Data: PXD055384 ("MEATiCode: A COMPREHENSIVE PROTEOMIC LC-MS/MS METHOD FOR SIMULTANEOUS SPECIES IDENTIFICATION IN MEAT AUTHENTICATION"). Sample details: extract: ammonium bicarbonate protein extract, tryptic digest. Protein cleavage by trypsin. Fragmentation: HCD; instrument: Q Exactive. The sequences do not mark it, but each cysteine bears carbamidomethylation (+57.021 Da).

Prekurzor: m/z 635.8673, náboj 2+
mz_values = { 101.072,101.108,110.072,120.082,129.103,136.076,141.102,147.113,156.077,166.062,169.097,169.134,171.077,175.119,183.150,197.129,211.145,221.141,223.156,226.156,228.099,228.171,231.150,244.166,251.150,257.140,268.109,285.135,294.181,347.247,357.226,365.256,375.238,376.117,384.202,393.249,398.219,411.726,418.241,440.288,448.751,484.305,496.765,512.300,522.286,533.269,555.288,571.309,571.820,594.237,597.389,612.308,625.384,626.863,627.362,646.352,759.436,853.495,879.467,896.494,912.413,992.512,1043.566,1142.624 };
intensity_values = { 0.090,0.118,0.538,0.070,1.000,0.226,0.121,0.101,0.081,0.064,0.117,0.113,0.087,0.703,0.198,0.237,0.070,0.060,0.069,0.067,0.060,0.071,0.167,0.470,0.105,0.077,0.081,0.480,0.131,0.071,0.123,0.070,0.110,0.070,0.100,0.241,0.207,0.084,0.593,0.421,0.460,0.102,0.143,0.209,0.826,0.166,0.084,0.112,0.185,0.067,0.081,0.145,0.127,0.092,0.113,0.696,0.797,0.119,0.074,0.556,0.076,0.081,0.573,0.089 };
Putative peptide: KVFHILDKDR (99%)
Modifications: none
Molecular formula: C58H95N17O15
Precursor mass error: +0.5 ppm
Share of listed intensity explained: 63%
Cleavages seen: 8 of 9
Residues the ladder does not order: K8-D9
What each peak is: 101.108 a1, 110.072 imm H, 120.082 imm F, 175.119 y1, 211.145 b2-NH3, 223.156 internal-HI-CO, 228.171 b2, 251.150 internal-HI, 257.140 internal-FH-CO, 285.135 internal-FH, 347.247 a3, 357.226 b3-H2O, 375.238 b3, 384.202 internal-VFH, 398.219 internal-FHI, 418.241 y3, 448.751 y7 2+, 484.305 a4, 512.300 b4, 522.286 y8 2+, 533.269 y4, 571.820 y9 2+, 597.389 a5, 625.384 b5, 626.863 prec-H2O 2+, 627.362 prec-H2O 2+ iso1, 646.352 y5, 759.436 y6, 853.495 b7, 879.467 y7-NH3, 896.494 y7, 1043.566 y8, 1142.624 y9